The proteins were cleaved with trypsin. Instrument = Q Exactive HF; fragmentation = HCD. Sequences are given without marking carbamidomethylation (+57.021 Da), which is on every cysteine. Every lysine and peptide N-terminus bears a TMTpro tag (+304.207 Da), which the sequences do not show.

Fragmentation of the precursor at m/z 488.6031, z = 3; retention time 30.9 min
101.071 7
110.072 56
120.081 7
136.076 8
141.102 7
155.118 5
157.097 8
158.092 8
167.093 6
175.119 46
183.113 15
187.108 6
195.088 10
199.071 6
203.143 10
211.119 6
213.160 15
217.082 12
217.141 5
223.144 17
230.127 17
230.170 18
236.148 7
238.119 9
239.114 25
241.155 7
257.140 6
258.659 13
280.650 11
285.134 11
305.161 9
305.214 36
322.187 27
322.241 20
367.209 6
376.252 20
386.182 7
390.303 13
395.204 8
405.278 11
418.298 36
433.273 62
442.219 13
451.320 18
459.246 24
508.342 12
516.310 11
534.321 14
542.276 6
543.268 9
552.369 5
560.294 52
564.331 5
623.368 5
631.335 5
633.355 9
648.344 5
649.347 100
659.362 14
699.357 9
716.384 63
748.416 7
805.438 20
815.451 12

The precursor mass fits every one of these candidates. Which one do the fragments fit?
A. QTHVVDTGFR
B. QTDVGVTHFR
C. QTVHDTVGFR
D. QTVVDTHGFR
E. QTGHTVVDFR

QTDVGVTHFR, labeled B.

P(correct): 0.99
Interpreted peaks:
y1+	175.119
y2+	322.187
y3+	459.246
y3++	230.127
y4+	560.294
y4++	280.650
y5+	659.362
y6+	716.384
y7+	815.451
b1+	433.273
b2+	534.321
b3+	649.347
b4+	748.416
b5+	805.438
y1-NH3+	158.092
y2-NH3+	305.161
y3-NH3+	442.219
y4-NH3+	543.268
y6-NH3+	699.357
b2-H2O+	516.310
b3-H2O+	631.335
a1+	405.278
internal VG	157.097
internal TD-H2O	199.071
internal TH-CO	211.119
internal TD	217.082
internal TH	239.114
internal HF-CO	257.140
internal HF	285.134
internal THF	386.182
internal GVTH	395.204
imm. Q	101.071
imm. H	110.072
imm. F	120.081
whole tag	305.214